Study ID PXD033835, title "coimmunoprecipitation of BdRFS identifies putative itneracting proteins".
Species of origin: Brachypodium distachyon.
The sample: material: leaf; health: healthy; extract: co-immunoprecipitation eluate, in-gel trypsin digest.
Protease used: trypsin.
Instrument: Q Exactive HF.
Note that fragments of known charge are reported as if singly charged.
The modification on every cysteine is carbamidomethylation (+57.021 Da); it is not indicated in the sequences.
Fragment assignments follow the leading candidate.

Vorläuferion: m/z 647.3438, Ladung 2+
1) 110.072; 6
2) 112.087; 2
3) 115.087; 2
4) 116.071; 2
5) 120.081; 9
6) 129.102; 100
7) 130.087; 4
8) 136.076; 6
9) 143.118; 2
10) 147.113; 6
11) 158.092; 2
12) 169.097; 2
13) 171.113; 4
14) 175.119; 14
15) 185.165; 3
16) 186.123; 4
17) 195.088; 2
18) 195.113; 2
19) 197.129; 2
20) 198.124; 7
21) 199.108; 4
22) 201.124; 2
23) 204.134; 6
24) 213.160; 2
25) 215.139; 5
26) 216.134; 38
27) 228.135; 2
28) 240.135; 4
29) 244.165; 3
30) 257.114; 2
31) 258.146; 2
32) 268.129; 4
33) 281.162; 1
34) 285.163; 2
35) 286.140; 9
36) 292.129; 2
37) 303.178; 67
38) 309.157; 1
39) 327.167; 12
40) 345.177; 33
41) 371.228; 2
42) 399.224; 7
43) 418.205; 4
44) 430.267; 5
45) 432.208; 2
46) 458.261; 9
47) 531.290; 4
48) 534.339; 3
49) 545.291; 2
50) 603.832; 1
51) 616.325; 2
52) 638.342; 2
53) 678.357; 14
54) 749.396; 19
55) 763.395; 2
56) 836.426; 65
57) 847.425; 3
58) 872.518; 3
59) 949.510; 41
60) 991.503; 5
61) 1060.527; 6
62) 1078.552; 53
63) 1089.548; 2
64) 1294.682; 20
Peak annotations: 303.178 = y2 | 836.426 = y7 | 1078.552 = y9 | 949.510 = y8 | 216.134 = b2 | 345.177 = b3 | 749.396 = y6 | 678.357 = y5 | 175.119 = y1 | 327.167 = b3-H2O | 458.261 = b4 | 120.081 = imm(F) | 198.124 = b2-H2O | 991.503 = b9 | 430.267 = a4 | 531.290 = y4 | 418.205 = y3 | 240.135 = internal-KE-H2O | 199.108 = b2-NH3 | 371.228 = internal-KEI | 258.146 = internal-KE | 638.342 = prec-H2O^2+ | 545.291 = b5 | 112.087 = imm(R-NH3) | 763.395 = b7 | 616.325 = b6 | 158.092 = y1-NH3 | 201.124 = internal-IS | 603.832 = y10^2+
Peptide: SKEISAFLDQR
Posterior probability: 99%
Other candidates: none in contention
Modified residues: none; Elemental formula: C56H92N16O19; Theoretical neutral mass: 1292.6725 Da; Mass error: +0.4 ppm; Share of listed intensity explained: 65%; Cleavages seen: 10 of 10; Source protein: Elongation factor Ts, mitochondrial (LOC100836461, I1HXX8); Protein positions: 347-357; Neutral mass: 1292.673 Da; Order not fixed by the main ion series: none